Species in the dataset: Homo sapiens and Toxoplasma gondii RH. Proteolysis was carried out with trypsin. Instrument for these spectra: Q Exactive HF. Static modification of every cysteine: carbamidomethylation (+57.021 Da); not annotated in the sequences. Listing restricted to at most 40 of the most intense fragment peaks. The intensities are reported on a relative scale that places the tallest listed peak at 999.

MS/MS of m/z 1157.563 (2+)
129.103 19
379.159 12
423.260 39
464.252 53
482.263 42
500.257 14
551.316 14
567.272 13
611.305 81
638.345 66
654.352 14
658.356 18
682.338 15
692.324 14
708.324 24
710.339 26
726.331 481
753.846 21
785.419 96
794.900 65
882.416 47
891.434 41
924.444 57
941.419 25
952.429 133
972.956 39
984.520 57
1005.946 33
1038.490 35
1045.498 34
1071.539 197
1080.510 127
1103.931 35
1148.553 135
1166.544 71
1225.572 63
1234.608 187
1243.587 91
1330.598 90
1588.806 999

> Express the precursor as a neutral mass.
The m/z less the proton mass (1.00728), all multiplied by 2, is 2313.111 Da.

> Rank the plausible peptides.
(pyro)-QLKEEDPEKYSAQFSQYIK (90%)

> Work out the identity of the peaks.
129.103 (y1-H2O), 379.159 (int SQY), 423.260 (y3), 464.252 (b4-H2O), 482.263 (b4), 551.316 (y4), 611.305 (b5), 638.345 (y5), 692.324 (b12-H2O^2), 708.324 (b6-H2O), 726.331 (b6), 785.419 (y6), 794.900 (y13^2), 882.416 (b15^2), 952.429 (b8), 972.956 (y16-NH3^2), 984.520 (y8), 1045.498 (y17^2), 1071.539 (y9), 1080.510 (b9), 1148.553 (prec-H2O^2), 1225.572 (b10-H2O), 1234.608 (y10), 1243.587 (b10), 1330.598 (b11), 1588.806 (y13)

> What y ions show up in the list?
y3, y4, y5, y6, y8, y9, y10, y13 and y17.

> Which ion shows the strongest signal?
m/z 1588.806 is identified as y13, representing the last 13 residues (PEKYSAQFSQYIK), charge 1+.

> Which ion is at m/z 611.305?
The identity of the m/z 611.305 peak is b5: the first 5 residues (QLKEE), charge 1+.

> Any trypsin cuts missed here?
Yes: after K3 and K9 (2 in all).